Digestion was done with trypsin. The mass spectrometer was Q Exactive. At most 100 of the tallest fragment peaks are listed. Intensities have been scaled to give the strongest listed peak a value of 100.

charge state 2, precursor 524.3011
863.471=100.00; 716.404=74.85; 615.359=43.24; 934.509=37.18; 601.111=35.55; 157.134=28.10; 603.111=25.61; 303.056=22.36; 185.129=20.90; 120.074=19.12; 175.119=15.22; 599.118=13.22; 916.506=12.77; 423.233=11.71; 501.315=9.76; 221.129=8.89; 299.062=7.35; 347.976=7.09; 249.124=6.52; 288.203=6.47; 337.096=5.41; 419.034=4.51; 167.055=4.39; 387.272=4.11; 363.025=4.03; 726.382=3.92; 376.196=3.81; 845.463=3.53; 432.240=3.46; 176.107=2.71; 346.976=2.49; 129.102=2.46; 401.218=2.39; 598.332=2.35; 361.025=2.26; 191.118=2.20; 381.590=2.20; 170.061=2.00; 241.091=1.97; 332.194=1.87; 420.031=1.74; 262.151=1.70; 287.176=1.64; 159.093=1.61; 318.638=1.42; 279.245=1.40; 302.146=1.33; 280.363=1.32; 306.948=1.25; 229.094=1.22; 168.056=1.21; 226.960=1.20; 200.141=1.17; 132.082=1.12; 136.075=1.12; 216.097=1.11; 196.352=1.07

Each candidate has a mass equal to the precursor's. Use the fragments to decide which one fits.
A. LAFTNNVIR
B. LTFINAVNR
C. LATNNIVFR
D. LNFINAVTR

Select A (LAFTNNVIR).

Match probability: 0.99
Peak labels:
- a2, 157.13
- y1, 175.12
- b2, 185.13
- internal TN, 216.10
- internal FT-CO, 221.13
- internal NN, 229.09
- internal FT, 249.12
- y2, 288.20
- b3, 332.19
- y3, 387.27
- y7-H2O++, 423.23
- y7++, 432.24
- y4, 501.32
- y5-NH3, 598.33
- y5, 615.36
- y6, 716.40
- y7-H2O, 845.46
- y7, 863.47
- y8-H2O, 916.51
- y8, 934.51